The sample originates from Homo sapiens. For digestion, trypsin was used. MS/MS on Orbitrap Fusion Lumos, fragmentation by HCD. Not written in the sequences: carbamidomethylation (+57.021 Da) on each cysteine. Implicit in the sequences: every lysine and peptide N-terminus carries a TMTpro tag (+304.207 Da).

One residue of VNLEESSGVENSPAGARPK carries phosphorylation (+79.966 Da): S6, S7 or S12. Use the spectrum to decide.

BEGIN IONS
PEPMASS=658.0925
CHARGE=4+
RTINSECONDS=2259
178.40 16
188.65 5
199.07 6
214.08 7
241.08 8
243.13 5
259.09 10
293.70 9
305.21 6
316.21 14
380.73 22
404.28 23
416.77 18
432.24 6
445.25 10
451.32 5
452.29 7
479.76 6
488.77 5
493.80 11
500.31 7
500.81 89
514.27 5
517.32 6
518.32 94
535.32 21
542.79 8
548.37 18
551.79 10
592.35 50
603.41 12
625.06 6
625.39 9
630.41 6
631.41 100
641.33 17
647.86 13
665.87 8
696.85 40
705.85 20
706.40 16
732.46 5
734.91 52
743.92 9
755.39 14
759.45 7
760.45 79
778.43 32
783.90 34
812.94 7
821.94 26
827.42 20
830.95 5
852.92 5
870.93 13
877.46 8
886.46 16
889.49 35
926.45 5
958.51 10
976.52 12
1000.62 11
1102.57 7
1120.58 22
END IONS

y10++ at 705.85, y12++ at 783.90 and b8+ at 1120.58 can be explained by S12 but not by S7. S12, not S6, is consistent with y10++ at 705.85, y12++ at 783.90 and b8+ at 1120.58. It is on S12, making the peptide VNLEESSGVENS(ph)PAGARPK.

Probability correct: 99%
Marked peaks: internal EE-H2O = 241.08 | internal LE = 243.13 | internal EE = 259.09 | whole tag = 305.21 | b1+ = 404.28 | y5++ = 416.77 | y1+ = 451.32 | y6++ = 452.29 | b2-H2O+ = 500.31 | y7++ = 500.81 | b2+ = 518.32 | y8-H3PO4++ = 535.32 | y2+ = 548.37 | y9-H3PO4++ = 592.35 | a3+ = 603.41 | b3+ = 631.41 | y9++ = 641.33 | y10-H2O++ = 696.85 | y10++ = 705.85 | y11-H3PO4++ = 706.40 | a4+ = 732.46 | y12-H3PO4++ = 734.91 | y11++ = 755.39 | b4+ = 760.45 | y13-H3PO4++ = 778.43 | y12++ = 783.90 | y14-H3PO4++ = 821.94 | y13++ = 827.42 | y14++ = 870.93 | y15-H3PO4++ = 886.46 | b5+ = 889.49 | y15-H2O++ = 926.45 | b6-H2O+ = 958.51 | b6+ = 976.52 | y7+ = 1000.62 | b8-H2O+ = 1102.57 | b8+ = 1120.58